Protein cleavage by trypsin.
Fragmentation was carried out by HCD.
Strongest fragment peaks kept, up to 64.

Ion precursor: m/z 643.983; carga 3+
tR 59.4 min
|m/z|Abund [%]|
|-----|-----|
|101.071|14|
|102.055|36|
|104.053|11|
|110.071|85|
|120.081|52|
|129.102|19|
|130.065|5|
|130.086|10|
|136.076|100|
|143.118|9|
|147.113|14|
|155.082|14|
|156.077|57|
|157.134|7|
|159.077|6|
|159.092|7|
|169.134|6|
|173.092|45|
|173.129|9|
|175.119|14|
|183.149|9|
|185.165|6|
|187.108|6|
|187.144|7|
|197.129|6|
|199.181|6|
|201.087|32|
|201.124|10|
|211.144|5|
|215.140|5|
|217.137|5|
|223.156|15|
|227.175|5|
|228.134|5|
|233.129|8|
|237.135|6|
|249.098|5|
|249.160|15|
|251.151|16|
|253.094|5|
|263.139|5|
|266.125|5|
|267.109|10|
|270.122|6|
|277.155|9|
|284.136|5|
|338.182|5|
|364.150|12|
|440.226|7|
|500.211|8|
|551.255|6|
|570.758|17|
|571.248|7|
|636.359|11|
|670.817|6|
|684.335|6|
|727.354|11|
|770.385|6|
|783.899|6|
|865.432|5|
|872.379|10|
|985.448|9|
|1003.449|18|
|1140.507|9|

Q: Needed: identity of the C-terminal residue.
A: Residue: histidine (H).

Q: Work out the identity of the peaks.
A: 156.077 is y1 +H; 284.136 is y2 +Q; 500.211 is y4 +SE; 571.248 is y5 +A; 684.335 is y6 +L; 1003.449 is y9 +GFD; 1140.507 is y10 +H; 570.758 is y10 2+; 670.817 is y12 2+ +SL; 727.354 is y13 2+ +L; 783.899 is y14 2+ +L; 865.432 is y15 2+ +Y; 201.087 is b2 +AE; 364.150 is b3 +Y; 266.125 is y2-H2O; 267.109 is y2-NH3; 985.448 is y9-H2O; 173.092 is a2; 159.077 is int(AS); 173.129 is int(LS-CO); 199.181 is int(LL-CO); 201.124 is int(LS); 223.156 is int(LH-CO); 227.175 is int(LL); 249.160 is int(YL-CO); 251.151 is int(LH); 277.155 is int(YL); 338.182 is int(SLH); 101.071 is Q immonium; 102.055 is E immonium; 110.071 is H immonium; 120.081 is F immonium; 136.076 is Y immonium

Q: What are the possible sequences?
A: AEYLLSLHGFDLASEQH
P(correct): 99%

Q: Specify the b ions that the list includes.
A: b2 and b3.

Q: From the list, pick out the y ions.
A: y1, y2, y4, y5, y6, y9, y10, y12, y13, y14 and y15.

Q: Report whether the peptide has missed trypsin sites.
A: Missed sites: 0.

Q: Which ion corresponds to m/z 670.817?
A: m/z: 670.817 | Ion: y12 2+ | Description: the last 12 residues (SLHGFDLASEQH), charge 2+